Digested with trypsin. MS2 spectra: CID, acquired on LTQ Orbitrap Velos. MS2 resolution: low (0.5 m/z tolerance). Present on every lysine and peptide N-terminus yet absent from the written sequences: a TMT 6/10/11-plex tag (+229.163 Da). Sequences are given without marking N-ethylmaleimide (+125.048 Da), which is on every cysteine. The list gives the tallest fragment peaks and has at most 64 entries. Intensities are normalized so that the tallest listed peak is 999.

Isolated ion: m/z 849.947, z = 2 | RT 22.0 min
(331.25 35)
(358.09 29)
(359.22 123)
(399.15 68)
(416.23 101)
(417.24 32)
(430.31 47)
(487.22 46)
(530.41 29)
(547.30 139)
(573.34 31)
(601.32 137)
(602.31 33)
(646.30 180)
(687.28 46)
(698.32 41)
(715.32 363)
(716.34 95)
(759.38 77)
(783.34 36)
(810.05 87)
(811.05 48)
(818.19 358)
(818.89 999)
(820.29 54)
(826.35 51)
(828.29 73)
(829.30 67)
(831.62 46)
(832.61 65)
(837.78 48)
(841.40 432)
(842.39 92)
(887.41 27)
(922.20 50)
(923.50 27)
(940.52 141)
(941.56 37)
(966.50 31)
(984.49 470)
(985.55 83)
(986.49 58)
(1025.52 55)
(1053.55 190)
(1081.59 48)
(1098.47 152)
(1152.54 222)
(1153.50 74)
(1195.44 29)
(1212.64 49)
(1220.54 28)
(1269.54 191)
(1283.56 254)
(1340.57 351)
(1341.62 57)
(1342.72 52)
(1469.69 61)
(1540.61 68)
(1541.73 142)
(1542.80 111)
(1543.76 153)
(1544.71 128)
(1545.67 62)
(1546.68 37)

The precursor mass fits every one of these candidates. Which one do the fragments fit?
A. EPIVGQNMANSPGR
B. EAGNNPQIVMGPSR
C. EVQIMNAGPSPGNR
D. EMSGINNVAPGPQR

Best fit: B

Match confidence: secure
What each peak is:
- y4, 416.23
- y5 +M, 547.30
- y6 +V, 646.30
- y7 +I, 759.38
- y8 +Q, 887.41
- y9 +P, 984.49
- y10 +N, 1098.47
- y11 +N, 1212.64
- y12 +G, 1269.54
- y13 +A, 1340.57
- b2 +EA, 430.31
- b3 +G, 487.22
- b4 +N, 601.32
- b5 +N, 715.32
- b7 +PQ, 940.52
- b8 +I, 1053.55
- b9 +V, 1152.54
- b10 +M, 1283.56
- y4-NH3, 399.15
- y9-H2O, 966.50
- y10-NH3, 1081.59
- b5-NH3, 698.32
- b7-NH3, 923.50
- a1, 331.25
- a4, 573.34
- a5, 687.28
- a8, 1025.52
- b1 or y3, 359.22
- precursor-H2O++, 841.40
- y4 isotope, 417.24
- b4 isotope, 602.31
- b5 isotope, 716.34
- b7 isotope, 941.56
- y9 isotope, 985.55
- b9 isotope, 1153.50
- y13 isotope, 1341.62